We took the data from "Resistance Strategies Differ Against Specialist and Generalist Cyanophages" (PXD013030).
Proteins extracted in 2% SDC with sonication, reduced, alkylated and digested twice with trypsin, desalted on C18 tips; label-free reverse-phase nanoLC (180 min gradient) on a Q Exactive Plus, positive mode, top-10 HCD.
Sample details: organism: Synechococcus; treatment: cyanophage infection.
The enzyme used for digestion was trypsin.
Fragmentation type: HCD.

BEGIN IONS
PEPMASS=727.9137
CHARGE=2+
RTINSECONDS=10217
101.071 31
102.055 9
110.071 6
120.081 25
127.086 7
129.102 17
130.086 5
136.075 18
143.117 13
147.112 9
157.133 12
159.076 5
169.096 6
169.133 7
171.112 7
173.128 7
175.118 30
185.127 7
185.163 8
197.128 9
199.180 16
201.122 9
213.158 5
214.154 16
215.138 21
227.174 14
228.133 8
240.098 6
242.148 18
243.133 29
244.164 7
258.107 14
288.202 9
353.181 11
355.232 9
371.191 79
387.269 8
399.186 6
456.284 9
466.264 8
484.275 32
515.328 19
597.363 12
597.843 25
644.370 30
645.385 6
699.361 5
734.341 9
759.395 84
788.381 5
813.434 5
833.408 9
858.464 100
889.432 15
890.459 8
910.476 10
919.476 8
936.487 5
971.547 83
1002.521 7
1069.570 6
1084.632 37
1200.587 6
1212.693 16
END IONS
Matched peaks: 175.118 is y(1) +R; 288.202 is y(2) +I; 387.269 is y(3) +V; 515.328 is y(5) +GA; 644.370 is y(6) +E; 759.395 is y(7) +D; 858.464 is y(8) +V; 971.547 is y(9) +L; 1084.632 is y(10) +L; 1212.693 is y(11) +Q; 243.133 is b(2) +IE; 371.191 is b(3) +Q; 484.275 is b(4) +L; 597.363 is b(5) +L; 597.843 is y(11)-H2O^2; 353.181 is b(3)-H2O; 466.264 is b(4)-H2O; 215.138 is a(2); 143.117 is AV-CO internal; 171.112 is AV internal; 185.163 is LV-CO internal; 199.180 is LL-CO internal; 213.158 is LV internal; 214.154 is QL-CO internal; 227.174 is LL internal; 228.133 is GAV internal; 240.098 is EQ-H2O internal; 242.148 is QL internal; 258.107 is EQ internal; 355.232 is QLL internal; 101.071 is imm. Q; 102.055 is imm. E
Matches: {"IEQLLVDEGAVIR": "99%"}
Modifications: none
Molecular formula: C64H111N17O21
Explained intensity: 74%
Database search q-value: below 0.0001
Residues the ladder does not order: I1-E2, G9-A10